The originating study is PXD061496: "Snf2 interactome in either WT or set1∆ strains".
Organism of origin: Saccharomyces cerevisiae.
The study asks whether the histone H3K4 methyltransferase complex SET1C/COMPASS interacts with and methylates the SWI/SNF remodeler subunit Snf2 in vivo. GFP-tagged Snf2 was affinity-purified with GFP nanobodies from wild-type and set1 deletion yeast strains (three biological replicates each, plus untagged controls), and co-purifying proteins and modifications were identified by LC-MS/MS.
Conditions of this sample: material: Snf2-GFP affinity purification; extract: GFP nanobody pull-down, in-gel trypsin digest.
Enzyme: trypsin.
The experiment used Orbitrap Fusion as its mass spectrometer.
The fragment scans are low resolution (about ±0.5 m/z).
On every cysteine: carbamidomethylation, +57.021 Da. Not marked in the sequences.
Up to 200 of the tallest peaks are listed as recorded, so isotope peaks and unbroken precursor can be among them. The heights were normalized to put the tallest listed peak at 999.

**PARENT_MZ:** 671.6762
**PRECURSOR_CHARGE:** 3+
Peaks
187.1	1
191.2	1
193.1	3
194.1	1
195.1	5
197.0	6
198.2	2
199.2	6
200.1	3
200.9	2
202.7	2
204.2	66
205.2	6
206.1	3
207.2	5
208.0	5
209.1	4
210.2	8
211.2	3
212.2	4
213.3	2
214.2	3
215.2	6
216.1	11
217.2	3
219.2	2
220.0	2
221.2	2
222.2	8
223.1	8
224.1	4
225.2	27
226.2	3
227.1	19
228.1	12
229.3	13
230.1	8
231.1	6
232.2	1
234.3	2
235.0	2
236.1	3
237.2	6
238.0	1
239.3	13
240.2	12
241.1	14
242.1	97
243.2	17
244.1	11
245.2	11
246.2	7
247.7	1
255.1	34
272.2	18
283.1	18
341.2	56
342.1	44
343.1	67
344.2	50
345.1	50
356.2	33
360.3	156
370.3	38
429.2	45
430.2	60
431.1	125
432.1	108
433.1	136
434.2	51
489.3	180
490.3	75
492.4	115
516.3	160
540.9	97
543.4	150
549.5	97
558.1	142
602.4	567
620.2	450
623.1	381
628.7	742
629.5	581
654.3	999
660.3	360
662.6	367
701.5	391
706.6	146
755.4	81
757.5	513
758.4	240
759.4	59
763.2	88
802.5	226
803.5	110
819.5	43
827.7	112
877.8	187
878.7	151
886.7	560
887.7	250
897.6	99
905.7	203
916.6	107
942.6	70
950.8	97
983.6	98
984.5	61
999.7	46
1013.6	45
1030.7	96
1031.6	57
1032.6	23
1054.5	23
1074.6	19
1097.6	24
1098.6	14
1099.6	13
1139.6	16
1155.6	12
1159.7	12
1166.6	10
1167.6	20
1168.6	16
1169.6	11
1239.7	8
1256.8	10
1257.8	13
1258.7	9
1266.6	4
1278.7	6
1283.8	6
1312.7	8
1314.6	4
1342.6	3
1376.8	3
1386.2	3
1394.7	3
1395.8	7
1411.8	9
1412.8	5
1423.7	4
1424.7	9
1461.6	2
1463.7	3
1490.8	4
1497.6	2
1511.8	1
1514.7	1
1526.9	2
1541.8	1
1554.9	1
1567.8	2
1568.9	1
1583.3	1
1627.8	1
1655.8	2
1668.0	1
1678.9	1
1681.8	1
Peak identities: none
Call: unassigned
Neutral mass: 2012.007 Da